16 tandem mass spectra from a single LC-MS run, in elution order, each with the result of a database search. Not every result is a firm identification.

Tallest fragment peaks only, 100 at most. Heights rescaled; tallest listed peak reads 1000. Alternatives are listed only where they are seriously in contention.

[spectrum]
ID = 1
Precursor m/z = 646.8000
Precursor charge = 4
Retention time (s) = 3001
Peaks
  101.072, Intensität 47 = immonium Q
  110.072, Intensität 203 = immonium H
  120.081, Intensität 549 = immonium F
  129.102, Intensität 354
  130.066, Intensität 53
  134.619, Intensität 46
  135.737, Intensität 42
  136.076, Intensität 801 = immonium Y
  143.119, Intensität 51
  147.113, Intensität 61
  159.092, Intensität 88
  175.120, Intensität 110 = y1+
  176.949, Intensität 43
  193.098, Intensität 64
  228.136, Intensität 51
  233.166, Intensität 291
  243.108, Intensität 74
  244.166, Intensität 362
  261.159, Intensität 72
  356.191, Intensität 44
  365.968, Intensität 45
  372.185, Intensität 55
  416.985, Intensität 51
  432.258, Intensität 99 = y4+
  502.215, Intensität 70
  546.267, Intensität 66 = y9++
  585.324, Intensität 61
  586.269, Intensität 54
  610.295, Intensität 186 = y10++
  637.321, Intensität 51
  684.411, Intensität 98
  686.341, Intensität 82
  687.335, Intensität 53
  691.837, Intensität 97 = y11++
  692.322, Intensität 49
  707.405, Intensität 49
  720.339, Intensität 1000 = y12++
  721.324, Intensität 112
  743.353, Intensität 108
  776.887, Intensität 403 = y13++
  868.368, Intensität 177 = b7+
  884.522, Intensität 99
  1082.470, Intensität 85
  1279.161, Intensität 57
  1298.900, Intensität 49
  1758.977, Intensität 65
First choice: FSHDAYFYLGYQEQMRDSVAR with an M+1 precursor
Certainty: 0.90
Calculated monoisotopic mass: 2582.1649 Da
Share of listed intensity explained: 56%
Precursor neutral mass: 2583.171 Da (M+1 peak)

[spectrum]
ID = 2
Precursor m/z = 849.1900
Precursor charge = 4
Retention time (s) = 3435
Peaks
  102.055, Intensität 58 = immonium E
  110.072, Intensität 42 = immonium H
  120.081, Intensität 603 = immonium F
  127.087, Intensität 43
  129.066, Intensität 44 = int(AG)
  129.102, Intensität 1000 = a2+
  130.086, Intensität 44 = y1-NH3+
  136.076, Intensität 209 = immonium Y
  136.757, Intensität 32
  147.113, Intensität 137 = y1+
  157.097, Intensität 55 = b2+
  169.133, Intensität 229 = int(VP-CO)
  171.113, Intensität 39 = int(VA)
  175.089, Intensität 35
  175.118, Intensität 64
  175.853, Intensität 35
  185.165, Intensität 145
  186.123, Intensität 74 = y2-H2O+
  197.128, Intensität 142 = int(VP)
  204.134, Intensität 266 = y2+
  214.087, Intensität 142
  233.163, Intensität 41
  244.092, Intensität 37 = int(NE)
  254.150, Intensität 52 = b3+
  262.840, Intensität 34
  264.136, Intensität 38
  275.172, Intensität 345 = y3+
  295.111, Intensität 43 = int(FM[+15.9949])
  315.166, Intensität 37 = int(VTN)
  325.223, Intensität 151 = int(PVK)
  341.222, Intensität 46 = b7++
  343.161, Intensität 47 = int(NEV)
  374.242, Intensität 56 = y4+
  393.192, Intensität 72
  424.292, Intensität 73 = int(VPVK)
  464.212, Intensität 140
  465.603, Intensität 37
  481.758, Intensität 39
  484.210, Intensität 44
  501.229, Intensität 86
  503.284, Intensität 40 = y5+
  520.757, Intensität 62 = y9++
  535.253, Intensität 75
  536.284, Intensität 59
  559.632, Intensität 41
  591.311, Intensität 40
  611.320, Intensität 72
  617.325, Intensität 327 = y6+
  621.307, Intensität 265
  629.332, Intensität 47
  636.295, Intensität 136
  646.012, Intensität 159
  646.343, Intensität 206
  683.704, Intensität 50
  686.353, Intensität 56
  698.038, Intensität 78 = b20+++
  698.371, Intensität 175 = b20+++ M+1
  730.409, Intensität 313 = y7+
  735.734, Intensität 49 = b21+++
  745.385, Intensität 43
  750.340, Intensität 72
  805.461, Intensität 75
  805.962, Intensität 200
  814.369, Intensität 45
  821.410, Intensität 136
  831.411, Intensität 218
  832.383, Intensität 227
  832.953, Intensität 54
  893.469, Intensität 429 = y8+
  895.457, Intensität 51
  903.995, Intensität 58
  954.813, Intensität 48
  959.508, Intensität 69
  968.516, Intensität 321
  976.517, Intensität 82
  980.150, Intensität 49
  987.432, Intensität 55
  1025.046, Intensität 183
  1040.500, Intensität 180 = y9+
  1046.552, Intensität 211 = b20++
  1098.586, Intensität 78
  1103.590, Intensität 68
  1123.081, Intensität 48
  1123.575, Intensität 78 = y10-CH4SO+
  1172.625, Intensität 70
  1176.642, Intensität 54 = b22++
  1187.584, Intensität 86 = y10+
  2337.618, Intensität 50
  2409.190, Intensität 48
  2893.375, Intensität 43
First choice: GVPVKVTNVKDGTTHQTSLELFM[+15.9949]YLNEVAGK with an M+2 precursor
Certainty: 0.55
Runners-up: GVPVKVTN[+0.9840]VKDGTTHQTSLELFM[+15.9949]YLNEVAGK with an M+1 precursor, probability 0.25; GVPVKVTNVKDGTTHQ[+0.9840]TSLELFM[+15.9949]YLNEVAGK with an M+1 precursor, probability 0.05
Precursor neutral mass: 3392.731 Da (M+2 peak)

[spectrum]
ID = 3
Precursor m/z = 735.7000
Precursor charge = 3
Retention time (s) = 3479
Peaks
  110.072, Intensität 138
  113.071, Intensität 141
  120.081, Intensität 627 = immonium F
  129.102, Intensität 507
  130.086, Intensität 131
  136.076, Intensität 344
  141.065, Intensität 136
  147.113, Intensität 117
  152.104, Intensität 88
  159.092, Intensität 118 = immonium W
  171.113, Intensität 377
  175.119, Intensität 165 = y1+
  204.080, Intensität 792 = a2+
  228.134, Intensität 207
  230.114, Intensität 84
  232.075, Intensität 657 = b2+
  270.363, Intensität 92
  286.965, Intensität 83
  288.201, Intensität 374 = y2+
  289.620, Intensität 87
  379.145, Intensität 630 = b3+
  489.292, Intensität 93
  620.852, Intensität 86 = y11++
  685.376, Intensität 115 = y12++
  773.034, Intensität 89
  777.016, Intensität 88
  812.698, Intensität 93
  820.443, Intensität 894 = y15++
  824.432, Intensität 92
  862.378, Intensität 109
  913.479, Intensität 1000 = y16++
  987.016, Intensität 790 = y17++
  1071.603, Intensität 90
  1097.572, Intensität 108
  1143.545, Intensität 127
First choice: C[+57.0215]AFWGNVEVGRDVTVPELR with an M+1 precursor
Certainty: 0.90
Calculated monoisotopic mass: 2203.0844 Da
Share of listed intensity explained: 65%
Precursor neutral mass: 2204.078 Da (M+1 peak)

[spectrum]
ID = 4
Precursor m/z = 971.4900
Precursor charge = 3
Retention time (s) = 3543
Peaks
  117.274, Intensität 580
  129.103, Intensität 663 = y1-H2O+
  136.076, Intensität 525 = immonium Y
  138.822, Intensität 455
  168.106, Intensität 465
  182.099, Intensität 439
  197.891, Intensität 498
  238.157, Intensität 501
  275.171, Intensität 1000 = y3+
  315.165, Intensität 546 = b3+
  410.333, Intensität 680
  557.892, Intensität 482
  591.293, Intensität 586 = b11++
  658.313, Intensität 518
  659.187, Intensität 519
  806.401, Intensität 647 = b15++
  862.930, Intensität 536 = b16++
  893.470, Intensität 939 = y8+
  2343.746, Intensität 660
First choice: VTNVKDGTTHQTSLELFM[+15.9949]YLNEVAGK with an M+1 precursor
Certainty: 0.60
Precursor neutral mass: 2911.448 Da (M+1 peak)

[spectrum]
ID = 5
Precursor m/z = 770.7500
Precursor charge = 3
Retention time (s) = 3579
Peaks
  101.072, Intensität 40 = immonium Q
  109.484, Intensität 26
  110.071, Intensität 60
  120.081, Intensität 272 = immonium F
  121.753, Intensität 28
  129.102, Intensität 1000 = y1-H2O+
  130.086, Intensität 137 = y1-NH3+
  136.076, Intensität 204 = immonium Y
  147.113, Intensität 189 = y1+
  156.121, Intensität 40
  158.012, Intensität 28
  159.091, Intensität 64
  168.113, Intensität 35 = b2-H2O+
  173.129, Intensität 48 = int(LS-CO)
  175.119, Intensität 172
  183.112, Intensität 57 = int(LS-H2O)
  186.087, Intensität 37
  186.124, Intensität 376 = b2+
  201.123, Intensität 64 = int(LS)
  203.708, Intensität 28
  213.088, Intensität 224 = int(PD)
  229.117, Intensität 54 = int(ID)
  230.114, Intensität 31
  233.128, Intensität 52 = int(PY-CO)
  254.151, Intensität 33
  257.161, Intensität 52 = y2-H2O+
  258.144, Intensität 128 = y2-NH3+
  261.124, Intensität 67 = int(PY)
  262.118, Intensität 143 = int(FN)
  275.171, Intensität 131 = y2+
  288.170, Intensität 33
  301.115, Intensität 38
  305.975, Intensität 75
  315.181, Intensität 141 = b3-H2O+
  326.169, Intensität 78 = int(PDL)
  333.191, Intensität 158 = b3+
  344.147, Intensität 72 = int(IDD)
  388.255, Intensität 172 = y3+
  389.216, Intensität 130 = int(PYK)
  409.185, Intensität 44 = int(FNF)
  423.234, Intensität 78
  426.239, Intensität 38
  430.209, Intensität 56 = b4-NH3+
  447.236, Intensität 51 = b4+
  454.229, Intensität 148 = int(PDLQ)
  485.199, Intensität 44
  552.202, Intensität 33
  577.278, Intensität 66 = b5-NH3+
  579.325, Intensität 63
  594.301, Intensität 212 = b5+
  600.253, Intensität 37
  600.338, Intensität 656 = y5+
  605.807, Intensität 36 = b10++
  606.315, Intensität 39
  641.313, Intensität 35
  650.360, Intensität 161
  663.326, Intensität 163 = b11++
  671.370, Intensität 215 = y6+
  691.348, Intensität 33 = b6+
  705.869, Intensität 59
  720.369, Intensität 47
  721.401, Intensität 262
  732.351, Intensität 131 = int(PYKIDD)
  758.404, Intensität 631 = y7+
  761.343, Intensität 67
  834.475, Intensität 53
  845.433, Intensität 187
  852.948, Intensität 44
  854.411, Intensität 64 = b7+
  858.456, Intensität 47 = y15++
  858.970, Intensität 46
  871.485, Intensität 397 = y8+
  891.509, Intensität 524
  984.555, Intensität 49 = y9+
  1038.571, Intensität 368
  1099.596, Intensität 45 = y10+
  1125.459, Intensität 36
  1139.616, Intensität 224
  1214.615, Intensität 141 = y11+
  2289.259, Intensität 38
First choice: GKFNFPYKIDDILSAPDLQK with an M+1 precursor
Certainty: 0.99
Calculated monoisotopic mass: 2308.2103 Da
Share of listed intensity explained: 69%
Precursor neutral mass: 2309.228 Da (M+1 peak)

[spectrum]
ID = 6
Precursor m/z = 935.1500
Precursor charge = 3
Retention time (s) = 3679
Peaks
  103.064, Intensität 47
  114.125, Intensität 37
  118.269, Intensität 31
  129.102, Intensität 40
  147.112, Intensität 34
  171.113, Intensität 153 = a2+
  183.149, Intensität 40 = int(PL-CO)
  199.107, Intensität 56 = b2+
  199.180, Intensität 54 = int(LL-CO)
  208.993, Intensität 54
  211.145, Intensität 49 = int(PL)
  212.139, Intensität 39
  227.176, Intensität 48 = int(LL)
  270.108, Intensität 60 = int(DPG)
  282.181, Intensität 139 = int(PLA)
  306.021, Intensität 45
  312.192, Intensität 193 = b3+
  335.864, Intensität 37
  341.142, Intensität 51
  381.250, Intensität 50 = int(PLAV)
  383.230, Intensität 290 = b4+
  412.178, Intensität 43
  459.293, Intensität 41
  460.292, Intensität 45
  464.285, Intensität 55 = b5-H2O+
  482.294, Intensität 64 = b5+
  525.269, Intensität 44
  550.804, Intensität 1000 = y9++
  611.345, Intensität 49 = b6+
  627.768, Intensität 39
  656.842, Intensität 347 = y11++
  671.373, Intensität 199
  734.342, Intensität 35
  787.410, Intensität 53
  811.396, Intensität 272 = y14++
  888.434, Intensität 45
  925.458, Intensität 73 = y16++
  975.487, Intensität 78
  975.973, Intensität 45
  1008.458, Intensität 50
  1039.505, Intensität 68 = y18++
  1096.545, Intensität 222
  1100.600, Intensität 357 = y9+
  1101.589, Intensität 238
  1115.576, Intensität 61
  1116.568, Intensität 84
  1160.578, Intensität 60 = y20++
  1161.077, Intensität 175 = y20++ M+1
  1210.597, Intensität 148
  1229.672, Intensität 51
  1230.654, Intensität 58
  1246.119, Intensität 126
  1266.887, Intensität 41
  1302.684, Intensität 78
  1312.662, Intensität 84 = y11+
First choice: TPLAVELEVLDGHDPDPGRLLC[+57.0215]QTR with an M+2 precursor
Certainty: 0.90
Calculated monoisotopic mass: 2800.4178 Da
Share of listed intensity explained: 63%
Precursor neutral mass: 2802.428 Da (M+2 peak)

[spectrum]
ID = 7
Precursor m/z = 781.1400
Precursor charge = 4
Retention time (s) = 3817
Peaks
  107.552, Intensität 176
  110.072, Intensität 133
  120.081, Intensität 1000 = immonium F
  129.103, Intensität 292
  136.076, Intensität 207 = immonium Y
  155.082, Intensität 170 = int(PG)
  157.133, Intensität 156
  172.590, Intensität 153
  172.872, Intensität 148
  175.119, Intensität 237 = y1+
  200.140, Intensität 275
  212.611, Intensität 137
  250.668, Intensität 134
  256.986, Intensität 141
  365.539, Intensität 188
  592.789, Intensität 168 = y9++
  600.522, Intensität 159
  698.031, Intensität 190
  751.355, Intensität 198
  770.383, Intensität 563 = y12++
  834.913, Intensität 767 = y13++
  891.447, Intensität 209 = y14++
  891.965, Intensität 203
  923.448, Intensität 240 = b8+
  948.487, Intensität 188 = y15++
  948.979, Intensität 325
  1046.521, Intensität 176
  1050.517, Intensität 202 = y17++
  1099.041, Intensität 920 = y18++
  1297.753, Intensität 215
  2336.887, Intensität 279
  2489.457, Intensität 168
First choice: YKGQEAFVPGFNIEELLPERTAEYYR with an M+2 precursor
Certainty: 0.85
Calculated monoisotopic mass: 3118.5400 Da
Share of listed intensity explained: 56%
Precursor neutral mass: 3120.531 Da (M+2 peak)

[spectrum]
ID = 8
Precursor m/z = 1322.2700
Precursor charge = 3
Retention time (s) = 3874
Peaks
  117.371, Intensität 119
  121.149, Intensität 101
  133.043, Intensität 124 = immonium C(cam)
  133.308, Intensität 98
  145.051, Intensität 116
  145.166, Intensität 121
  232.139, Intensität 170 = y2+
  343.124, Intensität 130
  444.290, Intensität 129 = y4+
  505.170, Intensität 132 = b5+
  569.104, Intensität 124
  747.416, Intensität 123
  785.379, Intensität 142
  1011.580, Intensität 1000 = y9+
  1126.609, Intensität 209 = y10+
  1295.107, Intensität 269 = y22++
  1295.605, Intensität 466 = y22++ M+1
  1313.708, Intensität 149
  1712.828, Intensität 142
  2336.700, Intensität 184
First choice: N[+0.9840]SC[+57.0215]AADDKATEPLPKDC[+57.0215]PVSSYNEWDPLEEVIVGR with an M+2 precursor
Certainty: 0.30
Runners-up: NSC[+57.0215]AADDKATEPLPKDC[+57.0215]PVSSYN[+0.9840]EWDPLEEVIVGR with an M+2 precursor, probability 0.25; NSC[+57.0215]AADDKATEPLPKDC[+57.0215]PVSSYNEWDPLEEVIVGR with an M+3 precursor, probability 0.05
Precursor neutral mass: 3963.788 Da (M+2 peak)

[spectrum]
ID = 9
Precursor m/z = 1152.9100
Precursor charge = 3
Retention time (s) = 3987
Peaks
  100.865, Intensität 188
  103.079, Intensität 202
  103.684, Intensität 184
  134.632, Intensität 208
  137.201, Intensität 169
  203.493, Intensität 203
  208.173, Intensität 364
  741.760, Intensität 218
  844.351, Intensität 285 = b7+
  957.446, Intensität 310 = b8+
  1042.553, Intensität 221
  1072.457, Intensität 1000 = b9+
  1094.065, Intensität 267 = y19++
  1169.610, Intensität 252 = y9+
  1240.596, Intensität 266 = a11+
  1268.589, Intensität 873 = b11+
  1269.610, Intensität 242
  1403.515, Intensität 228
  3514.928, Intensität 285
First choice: DRAEWADIDPVPQNDGPNPVVQIIYSDKFR with an M+2 precursor
Certainty: 0.60
Precursor neutral mass: 3455.708 Da (M+2 peak)

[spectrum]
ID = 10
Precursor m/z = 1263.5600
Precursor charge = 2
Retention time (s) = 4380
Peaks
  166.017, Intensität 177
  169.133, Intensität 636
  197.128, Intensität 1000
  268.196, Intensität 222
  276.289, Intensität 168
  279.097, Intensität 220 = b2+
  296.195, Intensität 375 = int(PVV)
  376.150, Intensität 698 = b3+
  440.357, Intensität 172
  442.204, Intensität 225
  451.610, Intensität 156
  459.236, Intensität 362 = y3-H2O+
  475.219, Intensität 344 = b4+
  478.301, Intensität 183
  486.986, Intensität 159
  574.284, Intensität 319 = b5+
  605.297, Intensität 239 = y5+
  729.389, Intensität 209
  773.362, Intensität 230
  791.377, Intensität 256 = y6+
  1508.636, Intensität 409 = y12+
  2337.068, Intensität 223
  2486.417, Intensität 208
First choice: DYPVVSIEDPFDQDDWGAW[+15.9949]QK
Certainty: 0.35
Precursor neutral mass: 2525.105 Da

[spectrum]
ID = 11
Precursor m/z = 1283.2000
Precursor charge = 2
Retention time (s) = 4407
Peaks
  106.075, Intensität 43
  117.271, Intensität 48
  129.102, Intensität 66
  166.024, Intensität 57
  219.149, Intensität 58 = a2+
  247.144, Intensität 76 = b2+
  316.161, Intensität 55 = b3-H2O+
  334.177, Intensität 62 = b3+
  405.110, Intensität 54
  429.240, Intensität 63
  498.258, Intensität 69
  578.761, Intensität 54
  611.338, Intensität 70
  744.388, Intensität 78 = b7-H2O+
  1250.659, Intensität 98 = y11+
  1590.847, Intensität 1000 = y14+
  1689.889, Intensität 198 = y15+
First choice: FVSISDLLVPKDLGTESQIFISR with an M+1 precursor
Certainty: 0.60
Precursor neutral mass: 2564.385 Da (M+1 peak)

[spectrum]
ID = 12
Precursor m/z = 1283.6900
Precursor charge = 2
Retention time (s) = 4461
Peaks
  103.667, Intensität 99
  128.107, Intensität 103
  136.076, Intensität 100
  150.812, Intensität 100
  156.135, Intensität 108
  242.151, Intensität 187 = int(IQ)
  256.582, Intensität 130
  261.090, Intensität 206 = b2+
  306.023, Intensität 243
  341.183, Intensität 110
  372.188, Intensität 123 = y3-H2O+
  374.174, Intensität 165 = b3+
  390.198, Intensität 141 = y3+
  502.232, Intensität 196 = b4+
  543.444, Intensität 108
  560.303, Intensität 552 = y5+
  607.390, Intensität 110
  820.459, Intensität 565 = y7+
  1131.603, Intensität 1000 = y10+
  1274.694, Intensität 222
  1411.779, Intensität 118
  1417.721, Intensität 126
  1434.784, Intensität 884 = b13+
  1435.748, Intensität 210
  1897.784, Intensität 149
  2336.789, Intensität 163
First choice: EMIQLPGARPILDPVDFLGLQDK with an M+1 precursor
Certainty: 0.90
Calculated monoisotopic mass: 2564.3672 Da
Share of listed intensity explained: 65%
Precursor neutral mass: 2565.365 Da (M+1 peak)

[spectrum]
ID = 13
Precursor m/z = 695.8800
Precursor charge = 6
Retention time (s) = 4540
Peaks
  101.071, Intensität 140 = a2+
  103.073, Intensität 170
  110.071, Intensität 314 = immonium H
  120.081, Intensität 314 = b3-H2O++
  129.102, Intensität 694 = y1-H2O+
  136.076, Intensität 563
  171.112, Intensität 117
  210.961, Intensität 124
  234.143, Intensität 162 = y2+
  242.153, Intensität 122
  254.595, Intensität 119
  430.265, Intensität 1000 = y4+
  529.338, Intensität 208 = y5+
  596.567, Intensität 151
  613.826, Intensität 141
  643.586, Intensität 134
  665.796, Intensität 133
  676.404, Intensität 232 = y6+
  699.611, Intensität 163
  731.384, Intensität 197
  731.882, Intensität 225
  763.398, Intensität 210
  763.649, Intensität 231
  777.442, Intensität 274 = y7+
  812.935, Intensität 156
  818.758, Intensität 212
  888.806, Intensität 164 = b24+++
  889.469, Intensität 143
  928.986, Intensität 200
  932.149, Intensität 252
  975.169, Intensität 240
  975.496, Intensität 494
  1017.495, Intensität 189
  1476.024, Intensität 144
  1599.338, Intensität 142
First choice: GAKPHFITSSVEHDSIRLPLEHLVEEQVAAVTFVPVSK with an M+3 precursor
Certainty: 0.55
Precursor neutral mass: 4169.236 Da (M+3 peak)

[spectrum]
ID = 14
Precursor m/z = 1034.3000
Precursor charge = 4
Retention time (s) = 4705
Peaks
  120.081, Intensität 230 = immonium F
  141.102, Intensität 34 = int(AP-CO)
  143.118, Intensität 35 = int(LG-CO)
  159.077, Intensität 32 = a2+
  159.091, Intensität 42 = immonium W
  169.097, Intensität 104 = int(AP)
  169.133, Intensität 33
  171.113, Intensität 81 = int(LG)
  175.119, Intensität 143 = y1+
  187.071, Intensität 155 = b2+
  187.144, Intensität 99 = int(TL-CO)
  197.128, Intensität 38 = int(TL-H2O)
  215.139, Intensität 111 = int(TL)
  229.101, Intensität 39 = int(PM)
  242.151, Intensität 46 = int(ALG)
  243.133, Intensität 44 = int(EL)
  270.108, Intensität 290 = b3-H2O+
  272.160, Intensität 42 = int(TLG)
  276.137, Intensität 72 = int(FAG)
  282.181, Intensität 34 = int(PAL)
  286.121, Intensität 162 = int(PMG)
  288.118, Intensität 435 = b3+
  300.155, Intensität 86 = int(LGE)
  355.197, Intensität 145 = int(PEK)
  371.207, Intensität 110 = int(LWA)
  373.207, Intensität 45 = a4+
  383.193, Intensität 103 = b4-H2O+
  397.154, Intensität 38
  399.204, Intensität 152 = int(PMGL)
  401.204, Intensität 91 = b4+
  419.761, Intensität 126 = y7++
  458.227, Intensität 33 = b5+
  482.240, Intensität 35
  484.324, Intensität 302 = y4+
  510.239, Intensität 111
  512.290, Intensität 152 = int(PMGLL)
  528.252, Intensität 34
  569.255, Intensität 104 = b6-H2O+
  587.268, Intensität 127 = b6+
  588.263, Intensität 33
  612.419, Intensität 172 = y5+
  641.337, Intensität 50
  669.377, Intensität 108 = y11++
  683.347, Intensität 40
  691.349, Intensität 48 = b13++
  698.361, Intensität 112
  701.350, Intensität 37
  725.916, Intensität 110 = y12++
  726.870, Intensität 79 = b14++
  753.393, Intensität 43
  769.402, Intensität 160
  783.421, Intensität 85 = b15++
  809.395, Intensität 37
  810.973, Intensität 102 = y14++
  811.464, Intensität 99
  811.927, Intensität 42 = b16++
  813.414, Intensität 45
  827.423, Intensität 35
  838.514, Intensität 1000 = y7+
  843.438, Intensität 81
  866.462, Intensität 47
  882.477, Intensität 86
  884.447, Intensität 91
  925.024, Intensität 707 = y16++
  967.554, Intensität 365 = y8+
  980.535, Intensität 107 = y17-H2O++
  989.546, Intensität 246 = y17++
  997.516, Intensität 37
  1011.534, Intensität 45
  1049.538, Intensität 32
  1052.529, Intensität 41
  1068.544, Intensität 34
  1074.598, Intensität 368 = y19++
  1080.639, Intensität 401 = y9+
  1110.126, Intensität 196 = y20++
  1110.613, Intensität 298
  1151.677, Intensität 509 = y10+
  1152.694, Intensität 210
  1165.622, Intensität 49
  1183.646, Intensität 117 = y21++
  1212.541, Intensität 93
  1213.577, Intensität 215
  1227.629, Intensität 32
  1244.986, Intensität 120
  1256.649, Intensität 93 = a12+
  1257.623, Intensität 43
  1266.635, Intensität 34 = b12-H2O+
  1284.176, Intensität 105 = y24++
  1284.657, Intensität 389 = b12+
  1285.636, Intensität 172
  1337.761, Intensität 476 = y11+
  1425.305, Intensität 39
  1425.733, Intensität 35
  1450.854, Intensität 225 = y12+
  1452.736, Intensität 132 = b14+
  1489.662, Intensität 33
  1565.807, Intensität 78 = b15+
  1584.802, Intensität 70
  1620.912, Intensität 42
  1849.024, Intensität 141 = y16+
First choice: ADTLGELDLERAPALGGSFAGLEPMGLLWALEPEKPLVR with an M+2 precursor
Certainty: 0.99
Calculated monoisotopic mass: 4131.1715 Da
Share of listed intensity explained: 78%
Precursor neutral mass: 4133.171 Da (M+2 peak)

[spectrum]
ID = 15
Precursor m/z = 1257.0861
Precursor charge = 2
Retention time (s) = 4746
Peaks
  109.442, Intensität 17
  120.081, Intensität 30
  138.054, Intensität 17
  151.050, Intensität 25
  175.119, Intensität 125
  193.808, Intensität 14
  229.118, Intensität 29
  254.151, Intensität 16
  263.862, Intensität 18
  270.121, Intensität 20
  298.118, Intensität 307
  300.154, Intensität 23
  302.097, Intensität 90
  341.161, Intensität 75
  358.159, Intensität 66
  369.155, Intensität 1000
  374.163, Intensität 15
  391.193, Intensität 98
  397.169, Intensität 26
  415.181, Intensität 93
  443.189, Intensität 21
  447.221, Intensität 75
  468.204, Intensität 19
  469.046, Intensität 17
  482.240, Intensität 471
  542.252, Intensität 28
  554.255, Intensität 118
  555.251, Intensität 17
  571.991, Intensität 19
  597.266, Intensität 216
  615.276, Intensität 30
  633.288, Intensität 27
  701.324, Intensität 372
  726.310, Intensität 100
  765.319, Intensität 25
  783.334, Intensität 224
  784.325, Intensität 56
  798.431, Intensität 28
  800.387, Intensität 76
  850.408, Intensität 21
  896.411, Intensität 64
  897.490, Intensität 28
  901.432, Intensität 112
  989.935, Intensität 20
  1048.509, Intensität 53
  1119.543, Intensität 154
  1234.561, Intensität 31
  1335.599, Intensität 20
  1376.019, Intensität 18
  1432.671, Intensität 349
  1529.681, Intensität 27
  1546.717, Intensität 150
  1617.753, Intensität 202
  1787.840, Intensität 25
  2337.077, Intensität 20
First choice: no peptide assigned
Precursor neutral mass: 2512.158 Da

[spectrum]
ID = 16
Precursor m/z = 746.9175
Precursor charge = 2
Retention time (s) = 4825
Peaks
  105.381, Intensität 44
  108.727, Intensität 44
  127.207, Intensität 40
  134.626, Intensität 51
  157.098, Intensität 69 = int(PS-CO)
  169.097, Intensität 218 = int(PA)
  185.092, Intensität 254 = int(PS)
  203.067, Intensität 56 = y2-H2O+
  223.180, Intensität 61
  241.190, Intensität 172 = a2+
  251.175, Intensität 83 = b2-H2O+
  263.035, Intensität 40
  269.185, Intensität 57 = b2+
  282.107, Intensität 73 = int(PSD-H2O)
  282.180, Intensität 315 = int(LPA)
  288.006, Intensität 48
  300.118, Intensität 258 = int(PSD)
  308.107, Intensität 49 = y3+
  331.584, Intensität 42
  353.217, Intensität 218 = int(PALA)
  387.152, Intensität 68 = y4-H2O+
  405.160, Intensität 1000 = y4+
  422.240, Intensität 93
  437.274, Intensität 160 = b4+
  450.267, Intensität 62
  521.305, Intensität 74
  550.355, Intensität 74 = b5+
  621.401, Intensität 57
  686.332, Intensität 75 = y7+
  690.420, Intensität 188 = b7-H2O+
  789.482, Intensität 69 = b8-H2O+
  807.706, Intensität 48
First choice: [+42.0106]-LLPALASVPALPSDS
Certainty: 0.85
Calculated monoisotopic mass: 1491.8185 Da
Share of listed intensity explained: 83%
Precursor neutral mass: 1491.820 Da

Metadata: Sample: Homo sapiens. Sample details: run type: fraction series; material: kidney cortex biopsy, pooled; fraction: gel slice 14. Digested with trypsin. MS/MS acquired on Q Exactive HF.